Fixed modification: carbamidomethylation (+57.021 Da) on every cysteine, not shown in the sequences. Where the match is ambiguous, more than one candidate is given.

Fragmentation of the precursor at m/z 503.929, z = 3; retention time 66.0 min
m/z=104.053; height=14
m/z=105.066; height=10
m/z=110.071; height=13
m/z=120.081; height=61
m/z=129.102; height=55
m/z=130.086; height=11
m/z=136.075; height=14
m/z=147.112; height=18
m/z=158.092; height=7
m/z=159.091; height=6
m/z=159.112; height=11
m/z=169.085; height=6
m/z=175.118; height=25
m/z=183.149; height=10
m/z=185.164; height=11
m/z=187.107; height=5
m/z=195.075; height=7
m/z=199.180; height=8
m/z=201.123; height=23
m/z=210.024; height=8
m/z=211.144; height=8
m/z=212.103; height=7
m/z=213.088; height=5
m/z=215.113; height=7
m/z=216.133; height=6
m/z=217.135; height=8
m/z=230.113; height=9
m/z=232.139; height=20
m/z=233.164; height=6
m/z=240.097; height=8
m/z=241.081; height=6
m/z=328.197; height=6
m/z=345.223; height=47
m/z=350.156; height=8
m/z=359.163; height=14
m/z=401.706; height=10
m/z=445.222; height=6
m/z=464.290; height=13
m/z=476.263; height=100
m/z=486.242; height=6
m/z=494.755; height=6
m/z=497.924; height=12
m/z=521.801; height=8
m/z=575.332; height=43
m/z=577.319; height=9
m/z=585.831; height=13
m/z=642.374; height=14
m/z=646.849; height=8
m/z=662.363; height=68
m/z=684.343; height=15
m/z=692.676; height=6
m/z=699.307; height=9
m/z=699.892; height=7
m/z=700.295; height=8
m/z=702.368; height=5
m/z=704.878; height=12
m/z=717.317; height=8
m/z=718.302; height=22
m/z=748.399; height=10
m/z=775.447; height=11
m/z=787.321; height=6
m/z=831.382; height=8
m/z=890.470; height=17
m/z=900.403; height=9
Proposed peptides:
1. QEFSKN(+0.98)ISVMLGR (high, 99%)
Elemental formula: C65H108N18O21S; Protein's organism: Homo sapiens
Identified fragments: 175.12 is y1, 232.14 is y2, 345.22 is y3, 476.26 is y4, 575.33 is y5, 662.36 is y6, 775.45 is y7, 890.47 is y8, 158.09 is y1-NH3, 215.11 is y2-NH3, 328.20 is y3-NH3, 240.10 is b2-H2O, 241.08 is b2-NH3, 717.32 is b6-H2O, 718.30 is b6-NH3, 359.16 is b6-H2O^2, 831.38 is b7-NH3, 230.11 is a2, 497.92 is p-H2O^3, 159.11 is internal SV-CO, 187.11 is internal SV, 201.12 is internal IS, 216.13 is internal SK, 104.05 is imm M, 120.08 is imm F

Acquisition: Origin (species): Homo sapiens. Recorded for this sample: material: lung tissue; clinical group: lung adenocarcinoma tumor; method: nanoLC-MS/MS, Q Exactive Plus, data-dependent, label-free. MS/MS fragmentation: HCD.